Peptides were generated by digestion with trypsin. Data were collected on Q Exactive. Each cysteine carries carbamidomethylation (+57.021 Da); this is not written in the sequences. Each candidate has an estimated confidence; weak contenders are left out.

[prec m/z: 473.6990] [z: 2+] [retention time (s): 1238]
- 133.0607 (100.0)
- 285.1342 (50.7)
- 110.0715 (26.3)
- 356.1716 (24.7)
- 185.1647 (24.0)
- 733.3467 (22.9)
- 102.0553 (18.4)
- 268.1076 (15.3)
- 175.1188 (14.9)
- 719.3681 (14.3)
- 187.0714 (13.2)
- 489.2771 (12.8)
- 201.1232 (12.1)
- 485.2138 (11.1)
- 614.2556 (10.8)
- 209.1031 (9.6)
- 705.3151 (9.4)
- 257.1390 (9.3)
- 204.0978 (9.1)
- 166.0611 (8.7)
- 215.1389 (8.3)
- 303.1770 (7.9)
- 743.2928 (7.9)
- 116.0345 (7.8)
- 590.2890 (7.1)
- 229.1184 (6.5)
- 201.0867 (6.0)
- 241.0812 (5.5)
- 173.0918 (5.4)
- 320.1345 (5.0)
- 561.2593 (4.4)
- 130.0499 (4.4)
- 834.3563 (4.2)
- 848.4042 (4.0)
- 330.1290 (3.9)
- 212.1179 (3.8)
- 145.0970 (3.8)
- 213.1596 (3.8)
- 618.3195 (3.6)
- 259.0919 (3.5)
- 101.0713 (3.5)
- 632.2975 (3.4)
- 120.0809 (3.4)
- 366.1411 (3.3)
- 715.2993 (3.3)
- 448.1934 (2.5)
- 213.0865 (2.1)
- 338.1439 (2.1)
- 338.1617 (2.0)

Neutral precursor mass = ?
With 1.00728 as the proton mass, (m/z − 1.00728) × 2 = 945.383 Da.

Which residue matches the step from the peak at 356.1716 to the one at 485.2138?
A difference of 129.0422 is observed; it matches glutamate (E), residue mass 129.0426.

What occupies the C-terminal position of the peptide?
N = asparagine.

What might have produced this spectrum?
FHAEEEAN, confident, 99%

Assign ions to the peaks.
y1 = 133.06, y2 = 204.10, b2 = 285.13, b3 = 356.17, b4 = 485.21, b5 = 614.26, b6 = 743.29, y1-NH3 = 116.03, y2-NH3 = 187.07, b3-H2O = 338.16, a2 = 257.14, a6 = 715.30, internal AE-CO = 173.09, internal AE = 201.09, internal HA = 209.10, internal EE-H2O = 241.08, internal EE = 259.09, internal HAE-H2O = 320.13, internal AEE = 330.13, internal HAE = 338.14, imm E = 102.06, imm H = 110.07, imm F = 120.08

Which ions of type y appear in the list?
y1 and y2.

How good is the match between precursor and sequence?
The calculated m/z equals 473.6987; accordingly, the error equals +0.7 ppm.